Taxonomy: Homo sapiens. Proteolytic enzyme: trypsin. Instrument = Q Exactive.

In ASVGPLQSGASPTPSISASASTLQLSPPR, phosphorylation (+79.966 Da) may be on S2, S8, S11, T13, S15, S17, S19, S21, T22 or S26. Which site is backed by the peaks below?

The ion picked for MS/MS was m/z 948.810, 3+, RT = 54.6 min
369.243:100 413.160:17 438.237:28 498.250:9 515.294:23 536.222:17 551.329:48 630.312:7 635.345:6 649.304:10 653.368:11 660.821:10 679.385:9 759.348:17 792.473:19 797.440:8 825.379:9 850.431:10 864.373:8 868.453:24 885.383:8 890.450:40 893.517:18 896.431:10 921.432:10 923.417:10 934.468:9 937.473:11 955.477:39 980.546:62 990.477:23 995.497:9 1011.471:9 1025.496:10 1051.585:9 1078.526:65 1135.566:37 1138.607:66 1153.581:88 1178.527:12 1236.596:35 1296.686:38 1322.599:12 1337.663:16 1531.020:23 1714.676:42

The modified site is S26, giving ASVGPLQSGASPTPSISASASTLQLS[+79.9663]PPR. For y(4) at 536.222, y(5) at 649.304 and y(7) at 890.450, S26 gives a match and placement on T22 gives none. The ions y(4) at 536.222, y(5) at 649.304 and y(7) at 890.450 fit S26 and not S21. Putting the modification on S26 matches y(4) at 536.222, y(7) at 890.450 and y(9) at 1078.526; putting it on S19 does not.

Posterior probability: 99%
Peak annotations: b(13) at 1153.581, y(11)-98 at 1138.607, y(9) at 1078.526, y(9)-98 at 980.546, y(5)-98 at 551.329, y(7) at 890.450, b(11) at 955.477, y(13)-98 at 1296.686, b(13)-18 at 1135.566, y(11) at 1236.596, y(4)-98 at 438.237, b(10) at 868.453, y(7)-98 at 792.473, y(8)-98 at 893.517, y(6)-18 at 759.348, y(4) at 536.222, b(15) at 1337.663, b(7) at 653.368, b(11)-18 at 937.473, b(10)-18 at 850.431, y(5) at 649.304, y(6)-98 at 679.385, y(10)-98 at 1051.585, y(16)-98^2 at 797.440, b(7)-18 at 635.345